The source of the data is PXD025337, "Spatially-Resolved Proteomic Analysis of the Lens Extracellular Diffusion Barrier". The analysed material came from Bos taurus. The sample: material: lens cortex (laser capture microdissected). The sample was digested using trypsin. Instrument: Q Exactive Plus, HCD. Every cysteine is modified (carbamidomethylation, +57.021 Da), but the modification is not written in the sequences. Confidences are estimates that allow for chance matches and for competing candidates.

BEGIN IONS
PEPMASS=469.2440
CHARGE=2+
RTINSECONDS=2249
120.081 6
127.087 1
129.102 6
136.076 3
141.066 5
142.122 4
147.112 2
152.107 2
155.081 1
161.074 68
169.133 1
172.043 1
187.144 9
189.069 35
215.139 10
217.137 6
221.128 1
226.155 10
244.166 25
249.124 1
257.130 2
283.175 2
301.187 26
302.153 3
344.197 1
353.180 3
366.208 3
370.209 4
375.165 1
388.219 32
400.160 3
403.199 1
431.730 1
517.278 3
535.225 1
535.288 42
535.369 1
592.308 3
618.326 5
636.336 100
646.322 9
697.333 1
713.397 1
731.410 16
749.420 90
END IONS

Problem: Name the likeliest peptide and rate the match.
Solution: GMLTFSGPK
Match confidence: secure, 99%

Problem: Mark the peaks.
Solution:
F immonium: 120.081
GP-CO internal: 127.087
y1-H2O: 129.102
y1: 147.112
GP internal: 155.081
a2: 161.074
LT-CO internal: 187.144
b2: 189.069
LT internal: 215.139
TF-CO internal: 221.128
y2-H2O: 226.155
y2: 244.166
TF internal: 249.124
y3-H2O: 283.175
y3: 301.187
b3: 302.153
y7-H2O++: 366.208
y4-H2O: 370.209
y4: 388.219
b4: 403.199
y8-H2O++: 431.730
y5-H2O: 517.278
y5: 535.288
y6-H2O: 618.326
y6: 636.336
y7-H2O: 731.410
y7: 749.420

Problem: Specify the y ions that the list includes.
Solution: y1, y2, y3, y4, y5, y6 and y7.

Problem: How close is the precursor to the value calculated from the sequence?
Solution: Expected m/z 469.2442; deviation -0.5 ppm.

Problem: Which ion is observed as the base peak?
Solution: The ion y6 accounts for m/z 636.336: the last 6 residues (TFSGPK), charge 1+.

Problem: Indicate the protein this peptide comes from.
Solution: Alpha-crystallin A chain (CRYAA, P02470), residues 137 to 145.